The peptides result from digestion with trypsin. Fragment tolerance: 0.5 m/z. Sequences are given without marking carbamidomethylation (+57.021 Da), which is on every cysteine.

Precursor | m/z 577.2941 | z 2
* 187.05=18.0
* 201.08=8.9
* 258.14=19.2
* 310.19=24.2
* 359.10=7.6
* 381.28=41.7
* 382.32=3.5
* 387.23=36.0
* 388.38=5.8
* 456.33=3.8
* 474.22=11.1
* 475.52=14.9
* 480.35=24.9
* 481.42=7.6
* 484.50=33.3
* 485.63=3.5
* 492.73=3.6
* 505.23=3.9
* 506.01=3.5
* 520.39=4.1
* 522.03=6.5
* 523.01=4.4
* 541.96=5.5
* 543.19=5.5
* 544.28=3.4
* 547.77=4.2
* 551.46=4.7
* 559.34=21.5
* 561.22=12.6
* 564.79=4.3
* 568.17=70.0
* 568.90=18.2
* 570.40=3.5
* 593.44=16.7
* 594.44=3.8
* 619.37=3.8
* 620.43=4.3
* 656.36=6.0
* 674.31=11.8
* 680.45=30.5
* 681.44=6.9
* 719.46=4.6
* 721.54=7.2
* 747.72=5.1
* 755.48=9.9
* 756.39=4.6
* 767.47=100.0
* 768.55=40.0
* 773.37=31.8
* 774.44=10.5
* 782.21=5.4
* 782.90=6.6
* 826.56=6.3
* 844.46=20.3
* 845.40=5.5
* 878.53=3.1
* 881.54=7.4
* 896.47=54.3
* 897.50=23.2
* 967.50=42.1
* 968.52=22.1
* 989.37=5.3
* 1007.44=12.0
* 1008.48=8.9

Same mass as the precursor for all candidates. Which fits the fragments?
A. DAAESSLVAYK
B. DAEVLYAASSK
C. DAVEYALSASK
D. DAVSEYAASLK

Answer: A, DAAESSLVAYK. Count the b and y ions that match: 18 for A, 4 for B, 5 for C and 4 for D.

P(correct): 90%
Matched peaks: 310.19 -> y2, 381.28 -> y3, 480.35 -> y4, 593.44 -> y5, 680.45 -> y6, 767.47 -> y7, 896.47 -> y8, 967.50 -> y9, 484.50 -> y9++, 187.05 -> b2, 258.14 -> b3, 387.23 -> b4, 474.22 -> b5, 561.22 -> b6, 674.31 -> b7, 773.37 -> b8, 844.46 -> b9, 1007.44 -> b10, 878.53 -> y8-H2O, 475.52 -> y9-H2O++, 456.33 -> b5-H2O, 656.36 -> b7-H2O, 755.48 -> b8-H2O, 826.56 -> b9-H2O, 359.10 -> a4, 568.17 -> parent-H2O++, 382.32 -> y3 isotope, 388.38 -> b4 isotope, 481.42 -> y4 isotope, 594.44 -> y5 isotope, 681.44 -> y6 isotope, 756.39 -> b8-H2O isotope, 768.55 -> y7 isotope, 774.44 -> b8 isotope, 845.40 -> b9 isotope, 897.50 -> y8 isotope, 968.52 -> y9 isotope, 1008.48 -> b10 isotope